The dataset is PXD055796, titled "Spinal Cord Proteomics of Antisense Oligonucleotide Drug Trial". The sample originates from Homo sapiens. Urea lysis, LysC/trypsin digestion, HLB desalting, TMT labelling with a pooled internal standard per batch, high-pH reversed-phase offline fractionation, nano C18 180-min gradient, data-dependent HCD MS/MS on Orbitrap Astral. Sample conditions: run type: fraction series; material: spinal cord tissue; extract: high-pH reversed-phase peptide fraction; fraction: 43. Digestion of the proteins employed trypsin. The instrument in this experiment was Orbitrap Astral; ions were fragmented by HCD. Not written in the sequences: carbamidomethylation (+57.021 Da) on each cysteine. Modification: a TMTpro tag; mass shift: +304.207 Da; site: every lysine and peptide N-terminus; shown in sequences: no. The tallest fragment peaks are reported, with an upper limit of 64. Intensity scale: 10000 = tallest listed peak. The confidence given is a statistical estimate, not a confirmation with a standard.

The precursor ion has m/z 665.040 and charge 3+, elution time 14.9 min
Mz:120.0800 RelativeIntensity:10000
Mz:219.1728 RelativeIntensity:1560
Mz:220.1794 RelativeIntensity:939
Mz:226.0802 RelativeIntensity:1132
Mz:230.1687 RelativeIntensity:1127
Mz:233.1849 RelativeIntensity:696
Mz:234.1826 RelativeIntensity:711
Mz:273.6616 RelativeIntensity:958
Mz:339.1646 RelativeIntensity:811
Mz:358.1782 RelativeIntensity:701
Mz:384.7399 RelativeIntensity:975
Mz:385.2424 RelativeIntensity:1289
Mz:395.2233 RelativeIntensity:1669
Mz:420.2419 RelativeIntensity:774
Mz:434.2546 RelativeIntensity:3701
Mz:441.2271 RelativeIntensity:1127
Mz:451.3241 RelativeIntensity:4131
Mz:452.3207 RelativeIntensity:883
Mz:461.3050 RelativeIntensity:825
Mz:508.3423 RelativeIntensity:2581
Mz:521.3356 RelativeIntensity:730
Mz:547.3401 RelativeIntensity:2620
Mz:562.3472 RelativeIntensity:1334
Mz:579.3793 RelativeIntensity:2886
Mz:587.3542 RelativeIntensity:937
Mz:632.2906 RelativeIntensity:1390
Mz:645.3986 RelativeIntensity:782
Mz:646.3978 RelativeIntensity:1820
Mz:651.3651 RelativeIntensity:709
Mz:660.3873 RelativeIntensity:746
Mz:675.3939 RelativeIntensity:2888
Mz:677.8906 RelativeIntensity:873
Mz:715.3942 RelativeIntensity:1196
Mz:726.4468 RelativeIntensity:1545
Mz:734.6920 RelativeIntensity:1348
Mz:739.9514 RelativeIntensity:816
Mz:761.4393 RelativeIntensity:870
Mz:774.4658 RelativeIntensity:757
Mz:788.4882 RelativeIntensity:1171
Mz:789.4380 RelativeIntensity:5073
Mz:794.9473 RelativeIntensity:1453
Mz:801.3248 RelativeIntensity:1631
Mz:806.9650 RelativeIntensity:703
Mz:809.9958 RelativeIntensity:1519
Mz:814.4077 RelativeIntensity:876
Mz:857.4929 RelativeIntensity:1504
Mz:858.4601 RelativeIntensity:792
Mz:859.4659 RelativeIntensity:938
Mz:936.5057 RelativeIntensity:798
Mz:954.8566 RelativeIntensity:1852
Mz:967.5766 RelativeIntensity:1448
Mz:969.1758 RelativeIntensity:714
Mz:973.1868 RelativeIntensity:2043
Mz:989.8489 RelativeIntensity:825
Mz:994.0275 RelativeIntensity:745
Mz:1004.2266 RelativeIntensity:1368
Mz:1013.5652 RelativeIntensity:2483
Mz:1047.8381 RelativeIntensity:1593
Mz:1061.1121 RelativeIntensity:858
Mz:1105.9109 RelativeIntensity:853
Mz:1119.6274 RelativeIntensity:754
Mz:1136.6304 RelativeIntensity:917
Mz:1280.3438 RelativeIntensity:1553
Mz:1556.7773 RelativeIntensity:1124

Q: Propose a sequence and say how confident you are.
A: ELQNFLSMFQK [0.99]

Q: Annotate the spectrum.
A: {"120.0800": "imm. F", "434.2546": "b(1)", "451.3241": "y(1)", "547.3401": "b(2)", "562.3472": "y(2)-NH3", "579.3793": "y(2)", "675.3939": "b(3)", "726.4468": "y(3)", "789.4380": "b(4)", "857.4929": "y(4)", "936.5057": "b(5)", "1136.6304": "b(7)"}

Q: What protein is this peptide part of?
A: WASH complex subunit 5 (WASHC5, Q12768), residues 887 to 897.

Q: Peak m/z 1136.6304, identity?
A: The peak at m/z 1136.6304 is b(7): the first 7 residues (ELQNFLS), charge 1+.

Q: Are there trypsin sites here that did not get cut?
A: No missed sites.

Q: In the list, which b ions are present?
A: b1, b2, b3, b4, b5 and b7.